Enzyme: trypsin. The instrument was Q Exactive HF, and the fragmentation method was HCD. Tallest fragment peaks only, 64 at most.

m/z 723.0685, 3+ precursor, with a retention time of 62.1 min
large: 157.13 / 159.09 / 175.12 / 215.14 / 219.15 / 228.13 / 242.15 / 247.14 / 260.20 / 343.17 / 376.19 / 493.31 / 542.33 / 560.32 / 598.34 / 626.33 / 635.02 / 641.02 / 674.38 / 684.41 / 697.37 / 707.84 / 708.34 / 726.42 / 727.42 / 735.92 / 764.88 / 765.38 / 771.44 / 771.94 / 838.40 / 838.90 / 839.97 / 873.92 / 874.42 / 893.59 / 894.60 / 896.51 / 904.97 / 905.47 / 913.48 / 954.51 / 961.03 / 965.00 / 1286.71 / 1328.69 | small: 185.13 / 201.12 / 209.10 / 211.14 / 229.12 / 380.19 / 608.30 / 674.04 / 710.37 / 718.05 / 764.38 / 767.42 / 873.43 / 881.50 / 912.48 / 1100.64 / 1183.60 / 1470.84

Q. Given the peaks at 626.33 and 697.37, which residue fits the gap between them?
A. The spacing comes out at 71.04. That corresponds to alanine (A), residue mass 71.04.

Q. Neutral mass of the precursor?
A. By the relation M = (m/z − 1.00728) × 3, M is 2166.184 Da.

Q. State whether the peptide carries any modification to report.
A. None to report.

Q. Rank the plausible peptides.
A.
#1 FVELHAAIWDVLREEVLK (confident)

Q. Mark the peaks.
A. 157.13: int AI-CO, 159.09: imm. W, 185.13: int AI, 201.12: int VE-CO, 209.10: int HA, 219.15: a2, 229.12: int VE, 247.14: b2, 260.20: y2, 376.19: b3, 380.19: int ELH, 493.31: y8^2+, 598.34: a5, 626.33: b5, 641.02: y16^3+, 674.04: y17^3+, 674.38: y17^3+ M+1, 697.37: b6, 735.92: y12^2+, 767.42: b13-NH3^2+, 771.44: y13^2+, 771.94: y13^2+ M+1, 839.97: y14^2+, 881.50: b8, 896.51: y15^2+, 904.97: b15^2+, 905.47: b15^2+ M+1, 954.51: b16^2+, 961.03: y16^2+, 1100.64: y9, 1286.71: y10, 1470.84: y12
Looks chimeric with: RADGRLPEGFDAELM[Oxidation]ALLDAPSPLQGK [z=4] - 343.17: b3, 542.33: y5, 726.42: y7, 912.48: y9